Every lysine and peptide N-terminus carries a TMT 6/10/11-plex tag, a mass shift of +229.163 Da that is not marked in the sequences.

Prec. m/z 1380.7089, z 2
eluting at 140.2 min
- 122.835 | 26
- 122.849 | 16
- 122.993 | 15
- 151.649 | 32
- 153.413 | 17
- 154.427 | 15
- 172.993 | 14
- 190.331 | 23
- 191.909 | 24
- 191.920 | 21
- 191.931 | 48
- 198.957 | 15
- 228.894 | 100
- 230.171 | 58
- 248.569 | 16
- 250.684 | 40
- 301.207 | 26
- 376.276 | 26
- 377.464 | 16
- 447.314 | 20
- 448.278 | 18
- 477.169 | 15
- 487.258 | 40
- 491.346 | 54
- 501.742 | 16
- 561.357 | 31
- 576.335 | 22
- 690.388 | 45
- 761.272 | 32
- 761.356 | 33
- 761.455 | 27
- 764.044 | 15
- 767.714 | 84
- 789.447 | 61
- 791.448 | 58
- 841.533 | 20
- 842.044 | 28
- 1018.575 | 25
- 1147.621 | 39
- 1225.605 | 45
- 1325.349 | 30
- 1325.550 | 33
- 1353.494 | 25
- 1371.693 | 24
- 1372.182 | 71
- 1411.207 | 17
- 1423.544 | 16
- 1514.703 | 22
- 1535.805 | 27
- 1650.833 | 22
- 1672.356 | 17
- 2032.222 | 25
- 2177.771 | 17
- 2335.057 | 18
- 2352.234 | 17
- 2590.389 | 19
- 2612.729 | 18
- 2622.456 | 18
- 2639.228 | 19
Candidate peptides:
1) AFQNVSSFDSAMVEQVTENAK	0.99
Chemical formula: C114[13C]8H192N28[15N]2O40S
Mass error: +6.9 ppm
Share of listed intensity explained: 39%
Backbone bonds with an ion: 14 of 20
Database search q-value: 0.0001
Protein match: Universal stress protein (BWR10_05655, A0A0D6U733)
Position in protein: 46-66
Taxon: Lacticaseibacillus rhamnosus
Neutral mass: 2759.403 Da
Order not fixed by the main ion series: S6-F8, S10-M12, Q15-V16, T17-E18
Assignments:
- 122.835 | 26 = ?
- 122.849 | 16 = ?
- 122.993 | 15 = ?
- 151.649 | 32 = ?
- 153.413 | 17 = ?
- 154.427 | 15 = ?
- 172.993 | 14 = ?
- 190.331 | 23 = ?
- 191.909 | 24 = ?
- 191.920 | 21 = ?
- 191.931 | 48 = ?
- 198.957 | 15 = ?
- 228.894 | 100 = ?
- 230.171 | 58 = cleaved tag
- 248.569 | 16 = ?
- 250.684 | 40 = ?
- 301.207 | 26 = b1
- 376.276 | 26 = y1
- 377.464 | 16 = ?
- 447.314 | 20 = y2
- 448.278 | 18 = b2
- 477.169 | 15 = ?
- 487.258 | 40 = ?
- 491.346 | 54 = ?
- 501.742 | 16 = ?
- 561.357 | 31 = y3
- 576.335 | 22 = b3
- 690.388 | 45 = b4
- 761.272 | 32 = ?
- 761.356 | 33 = ?
- 761.455 | 27 = a5
- 764.044 | 15 = ?
- 767.714 | 84 = ?
- 789.447 | 61 = b5
- 791.448 | 58 = y5
- 841.533 | 20 = ?
- 842.044 | 28 = ?
- 1018.575 | 25 = y7
- 1147.621 | 39 = y8
- 1225.605 | 45 = b9
- 1325.349 | 30 = ?
- 1325.550 | 33 = ?
- 1353.494 | 25 = ?
- 1371.693 | 24 = precursor-H2O++
- 1372.182 | 71 = precursor-NH3++
- 1411.207 | 17 = ?
- 1423.544 | 16 = ?
- 1514.703 | 22 = b12
- 1535.805 | 27 = y12
- 1650.833 | 22 = y13
- 1672.356 | 17 = ?
- 2032.222 | 25 = ?
- 2177.771 | 17 = ?
- 2335.057 | 18 = ?
- 2352.234 | 17 = ?
- 2590.389 | 19 = ?
- 2612.729 | 18 = ?
- 2622.456 | 18 = ?
- 2639.228 | 19 = ?

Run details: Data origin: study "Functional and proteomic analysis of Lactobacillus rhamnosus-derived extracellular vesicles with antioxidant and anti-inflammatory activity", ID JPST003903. Sample: Lacticaseibacillus rhamnosus. Conditions of this sample: strain: BS-Pro-8 (KCTC 15876BP); material: bacterial vesicles (extracellular vesicles and cell-derived vesicles, pooled); method: TMT 6-plex, nano-LC C18, Orbitrap Exploris 480; tmt channels: extracellular vesicles and cell-derived vesicles. Protein digestion was performed with trypsin. The peptide ions were fragmented by HCD.